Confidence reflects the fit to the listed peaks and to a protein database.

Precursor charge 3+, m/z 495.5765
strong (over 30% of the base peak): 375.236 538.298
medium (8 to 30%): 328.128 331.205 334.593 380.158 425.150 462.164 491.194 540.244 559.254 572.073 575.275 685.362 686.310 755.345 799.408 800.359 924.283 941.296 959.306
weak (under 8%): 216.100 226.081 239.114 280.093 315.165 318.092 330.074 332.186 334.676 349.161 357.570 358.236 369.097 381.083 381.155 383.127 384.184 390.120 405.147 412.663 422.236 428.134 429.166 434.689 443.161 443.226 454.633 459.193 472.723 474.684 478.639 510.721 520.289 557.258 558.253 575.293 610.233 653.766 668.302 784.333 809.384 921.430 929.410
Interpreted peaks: 375.236 -> y3, 538.298 -> y4, 685.362 -> y5, 799.408 -> y6, 443.226 -> b4, 558.253 -> b5, 686.310 -> b6, 800.359 -> b7, 520.289 -> y4-H2O, 334.676 -> y5-NH3++, 540.244 -> b5-H2O, 668.302 -> b6-H2O, 929.410 -> b8-H2O
Peptide: KQDADQNFYTVR
Certainty: 0.99
Modified residues: none
Formula: C64H97N19O22
Calculated mass: 1483.7056 Da
Error: +1.4 ppm
Intensity explained: 46%
Bond coverage: 6 of 11
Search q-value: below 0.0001
Protein's organism: Caulobacter vibrioides
Precursor neutral mass: 1483.708 Da

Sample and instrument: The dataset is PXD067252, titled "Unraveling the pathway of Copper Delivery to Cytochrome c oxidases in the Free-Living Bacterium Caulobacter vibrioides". Biological source: Caulobacter vibrioides NA1000. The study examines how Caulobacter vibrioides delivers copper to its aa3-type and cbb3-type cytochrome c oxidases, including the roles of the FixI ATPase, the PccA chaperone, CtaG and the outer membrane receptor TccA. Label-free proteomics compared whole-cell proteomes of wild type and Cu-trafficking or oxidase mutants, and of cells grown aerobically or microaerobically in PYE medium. Experimental condition: strain: NA1000; material: whole cells. Proteolysis: trypsin. Mass spectrometer: timsTOF Pro.